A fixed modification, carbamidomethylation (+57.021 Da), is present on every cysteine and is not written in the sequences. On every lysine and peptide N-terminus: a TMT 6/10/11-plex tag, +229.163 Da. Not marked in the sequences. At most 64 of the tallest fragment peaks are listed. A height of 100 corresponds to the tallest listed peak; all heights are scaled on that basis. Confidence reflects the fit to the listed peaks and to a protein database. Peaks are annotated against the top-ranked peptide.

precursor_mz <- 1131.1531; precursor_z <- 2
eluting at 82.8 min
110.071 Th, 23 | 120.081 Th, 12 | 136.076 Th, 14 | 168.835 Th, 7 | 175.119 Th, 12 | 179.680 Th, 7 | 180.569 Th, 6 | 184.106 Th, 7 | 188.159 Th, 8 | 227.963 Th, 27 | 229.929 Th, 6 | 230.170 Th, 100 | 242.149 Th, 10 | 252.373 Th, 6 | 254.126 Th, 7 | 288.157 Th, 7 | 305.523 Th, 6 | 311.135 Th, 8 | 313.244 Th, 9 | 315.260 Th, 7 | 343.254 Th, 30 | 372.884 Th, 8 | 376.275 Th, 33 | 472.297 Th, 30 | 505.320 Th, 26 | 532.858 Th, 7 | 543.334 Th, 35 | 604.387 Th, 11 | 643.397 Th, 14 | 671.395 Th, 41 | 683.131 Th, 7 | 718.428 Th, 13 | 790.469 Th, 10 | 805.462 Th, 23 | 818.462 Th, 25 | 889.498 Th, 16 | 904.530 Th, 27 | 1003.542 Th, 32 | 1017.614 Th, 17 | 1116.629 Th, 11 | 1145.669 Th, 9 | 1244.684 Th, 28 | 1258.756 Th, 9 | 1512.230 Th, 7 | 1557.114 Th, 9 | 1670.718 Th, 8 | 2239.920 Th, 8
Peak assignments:
376.275 → y1 +K
505.320 → y2 +E
604.387 → y3 +V
718.428 → y4 +N
805.462 → y5 +S
904.530 → y6 +V
1017.614 → y7 +I
1145.669 → y8 +Q
1258.756 → y9 +L
343.254 → b1 +L
472.297 → b2 +E
543.334 → b3 +A
671.395 → b4 +Q
818.462 → b5 +F
889.498 → b6 +A
1003.542 → b7 +N
1116.629 → b8 +L
1244.684 → b9 +Q
315.260 → a1
643.397 → a4
790.469 → a5
242.149 → int. LQ
120.081 → Imm-F
230.170 → cleaved tag
Proposed sequence: LEAQFANLQIVSNVEK
Assignment confidence: almost certain, 99%
PTMs: only the fixed ones
Bond coverage: 15 of 15
Order taken from the database: none

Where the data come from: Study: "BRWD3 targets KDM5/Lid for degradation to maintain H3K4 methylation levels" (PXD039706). Sample from Drosophila melanogaster. Sample details: material: embryos; time: 18-24 h after egg laying; extract: anti-HA immunoprecipitation; mixed conditions: BRWD3-HA IP and Oregon-R control IP, 3 replicates each. The peptides come from proteins digested with trypsin. Fragment spectra were generated by HCD and measured on Orbitrap Fusion.